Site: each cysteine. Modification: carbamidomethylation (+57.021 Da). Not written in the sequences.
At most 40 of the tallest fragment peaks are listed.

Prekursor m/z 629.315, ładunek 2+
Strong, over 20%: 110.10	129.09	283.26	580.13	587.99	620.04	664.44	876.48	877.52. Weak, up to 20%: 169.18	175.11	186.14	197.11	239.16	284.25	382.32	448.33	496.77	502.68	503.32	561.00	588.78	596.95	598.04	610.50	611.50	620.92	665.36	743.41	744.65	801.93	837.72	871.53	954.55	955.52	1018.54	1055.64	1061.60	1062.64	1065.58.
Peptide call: VPGKPDSEWSR (near certain)
Calculated monoisotopic mass: 1256.6149 Da; Explained intensity: 51%; Bond coverage: 6 of 10; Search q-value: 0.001; Protein match: L-lactate dehydrogenase (LDH1, A0A125YWC9); Location: 91-101; Species: Toxoplasma gondii; Observed mass: 1256.615 Da; Order not fixed by the main ion series: P5-E8, W9-S10
Explained peaks:
a2: 169.18
y1: 175.11
b2: 197.11
b4: 382.32
y3: 448.33
y8++: 502.68
y10++: 580.13
y5 or b7-NH3: 664.44
y7: 876.48
y7 isotope: 877.52
a10: 1055.64
y9: 1061.60
y9 isotope: 1062.64
b10-H2O: 1065.58

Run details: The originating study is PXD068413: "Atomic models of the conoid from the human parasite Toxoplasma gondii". The sample was obtained from Toxoplasma gondii. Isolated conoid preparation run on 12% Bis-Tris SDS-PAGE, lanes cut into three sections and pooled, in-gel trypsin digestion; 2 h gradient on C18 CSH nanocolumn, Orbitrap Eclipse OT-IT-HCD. Cleavage enzyme: trypsin. Data acquired on Orbitrap Eclipse. Fragment masses are of low resolution, good to about 0.5 m/z.